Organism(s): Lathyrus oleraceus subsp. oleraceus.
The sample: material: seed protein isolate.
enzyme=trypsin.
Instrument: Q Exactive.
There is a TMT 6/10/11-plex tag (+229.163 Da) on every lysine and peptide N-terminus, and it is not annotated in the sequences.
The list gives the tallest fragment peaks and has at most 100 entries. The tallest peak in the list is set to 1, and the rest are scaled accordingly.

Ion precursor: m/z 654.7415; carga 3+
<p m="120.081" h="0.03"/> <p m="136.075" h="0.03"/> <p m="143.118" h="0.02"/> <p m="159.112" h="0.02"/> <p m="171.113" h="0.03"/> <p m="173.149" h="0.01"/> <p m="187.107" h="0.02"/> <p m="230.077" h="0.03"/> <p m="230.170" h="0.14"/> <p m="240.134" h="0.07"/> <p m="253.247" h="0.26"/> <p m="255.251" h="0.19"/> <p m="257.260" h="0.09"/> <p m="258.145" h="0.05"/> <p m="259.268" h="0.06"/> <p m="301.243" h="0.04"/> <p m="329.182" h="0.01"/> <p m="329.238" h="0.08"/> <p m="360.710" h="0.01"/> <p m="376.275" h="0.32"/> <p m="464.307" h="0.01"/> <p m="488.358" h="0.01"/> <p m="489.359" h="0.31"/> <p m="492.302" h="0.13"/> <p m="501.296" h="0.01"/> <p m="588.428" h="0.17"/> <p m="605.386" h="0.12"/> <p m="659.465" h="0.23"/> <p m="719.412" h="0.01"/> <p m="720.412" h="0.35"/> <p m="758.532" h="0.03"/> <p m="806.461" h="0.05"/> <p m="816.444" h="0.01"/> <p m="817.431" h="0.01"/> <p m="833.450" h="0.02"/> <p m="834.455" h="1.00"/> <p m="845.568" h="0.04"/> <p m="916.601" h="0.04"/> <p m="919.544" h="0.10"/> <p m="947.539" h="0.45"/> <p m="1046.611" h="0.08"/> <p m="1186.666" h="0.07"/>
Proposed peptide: VYLDNIVASVAVLK
Estimated probability: 0.99
Modified residues: only the fixed ones; Chemical formula: C86[13C]8H158N18[15N]2O24; Theoretical neutral mass: 1961.1967 Da; Explained intensity: 85%; Bond coverage: 13 of 13; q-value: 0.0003; Source protein: Transmembrane protein (KIW84_072066, A0A9D4VL80); Species: Pisum sativum; Precursor neutral mass: 1961.203 Da
Fragment annotation: Imm-Y at 136.075, int. VA-CO at 143.118, int. SV-CO at 159.112, int. VA at 171.113, int. SV at 187.107, int. DN at 230.077, whole tag at 230.170, int. VAS-H2O at 240.134, int. VAS at 258.145, a1+ at 301.243, int. ASVA at 329.182, b1+ at 329.238, y1+ at 376.275, a2+ at 464.307, y2+ at 489.359, b2+ at 492.302, y3+ at 588.428, b3+ at 605.386, y4+ at 659.465, b4+ at 720.412, y5+ at 758.532, a5+ at 806.461, b5-H2O+ at 816.444, b5-NH3+ at 817.431, b5+ at 834.455, y6+ at 845.568, y7+ at 916.601, a6+ at 919.544, b6+ at 947.539, b7+ at 1046.611, b9-H2O+ at 1186.666